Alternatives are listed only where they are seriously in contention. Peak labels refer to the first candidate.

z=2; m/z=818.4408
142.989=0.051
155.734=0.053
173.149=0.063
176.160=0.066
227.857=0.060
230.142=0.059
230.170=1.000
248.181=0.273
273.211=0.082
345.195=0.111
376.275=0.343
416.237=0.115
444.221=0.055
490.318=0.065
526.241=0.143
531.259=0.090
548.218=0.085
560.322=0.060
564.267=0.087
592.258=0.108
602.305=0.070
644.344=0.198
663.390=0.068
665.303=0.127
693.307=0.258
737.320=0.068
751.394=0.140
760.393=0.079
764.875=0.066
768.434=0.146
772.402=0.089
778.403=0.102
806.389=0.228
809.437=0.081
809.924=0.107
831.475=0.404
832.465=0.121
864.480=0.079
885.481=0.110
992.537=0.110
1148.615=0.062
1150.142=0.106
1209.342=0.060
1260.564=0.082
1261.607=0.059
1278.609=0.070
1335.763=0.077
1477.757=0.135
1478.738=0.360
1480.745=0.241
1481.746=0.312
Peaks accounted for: 376.275 -> y1, 490.318 -> y2, 751.394 -> y4, 864.480 -> y5, 992.537 -> y6, 644.344 -> b3, 772.402 -> b4, 885.481 -> b5, 273.211 -> a1, 809.437 -> precursor-H2O^2, 809.924 -> precursor-NH3^2, 230.170 -> cleaved tag
Candidates: {"[+229.1629]-AK[+100.0160]DQLTC[+57.0215]NK[+229.1629]": "85%"}
Explained intensity: 33%; Bond coverage: 5 of 8; From protein: Complement C3 (C3, P01024); Position in protein: 1352-1360; Precursor neutral mass: 1634.867 Da; Order taken from the database: A1-D3, T6-C7

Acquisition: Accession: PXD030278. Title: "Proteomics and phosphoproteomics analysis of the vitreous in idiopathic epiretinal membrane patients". Sample: Homo sapiens. The study characterizes the vitreous proteome and phosphoproteome of patients with idiopathic epiretinal membrane, compared with patients with idiopathic macular hole as controls, to find fibrosis-related biomarkers and therapeutic targets. Samples were TMT-labelled and pooled, with parallel reaction monitoring used for verification. Conditions of this sample: material: vitreous humor. The enzyme used for digestion was trypsin. Setup: Orbitrap Exploris 480, HCD.